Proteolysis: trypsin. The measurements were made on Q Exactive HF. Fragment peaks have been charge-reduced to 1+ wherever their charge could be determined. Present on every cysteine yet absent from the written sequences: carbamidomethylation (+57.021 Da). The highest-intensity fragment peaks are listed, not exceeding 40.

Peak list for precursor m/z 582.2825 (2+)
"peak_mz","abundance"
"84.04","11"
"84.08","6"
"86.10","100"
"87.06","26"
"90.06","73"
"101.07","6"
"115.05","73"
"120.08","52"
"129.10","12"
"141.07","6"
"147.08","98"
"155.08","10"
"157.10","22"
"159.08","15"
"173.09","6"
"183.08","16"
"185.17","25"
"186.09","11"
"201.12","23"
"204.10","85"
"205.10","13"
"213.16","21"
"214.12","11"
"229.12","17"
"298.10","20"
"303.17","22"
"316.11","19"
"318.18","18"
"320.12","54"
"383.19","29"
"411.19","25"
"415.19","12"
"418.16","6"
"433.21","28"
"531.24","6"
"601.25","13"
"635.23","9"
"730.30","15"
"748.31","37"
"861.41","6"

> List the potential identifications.
1) EADIDGFLVGGA 99%

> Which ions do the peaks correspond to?
84.04 is imm. E-H2O | 86.10 is imm. L/I | 87.06 is internal GG-CO | 90.06 is y1+ | 115.05 is internal GG | 120.08 is imm. F | 129.10 is internal VG-CO | 147.08 is y2+ | 157.10 is internal VG | 173.09 is a2+ | 183.08 is b2-H2O+ | 185.17 is internal LV-CO | 186.09 is y3-H2O+ | 201.12 is internal DI-CO | 204.10 is y3+ | 205.10 is internal GF | 213.16 is internal LV | 214.12 is internal VGG | 229.12 is internal DI | 298.10 is b3-H2O+ | 303.17 is y4+ | 316.11 is b3+ | 318.18 is internal GFL | 320.12 is internal DGF | 411.19 is b4-H2O+ | 433.21 is internal IDGF | 601.25 is b6+ | 730.30 is b7-H2O+ | 748.31 is b7+ | 861.41 is b8+

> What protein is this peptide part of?
Triosephosphate isomerase (BJF96_g1677, A0A2J8EY50), residues 222 to 233.

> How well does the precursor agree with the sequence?
We calculate m/z 582.2826, so the error is -0.1 ppm.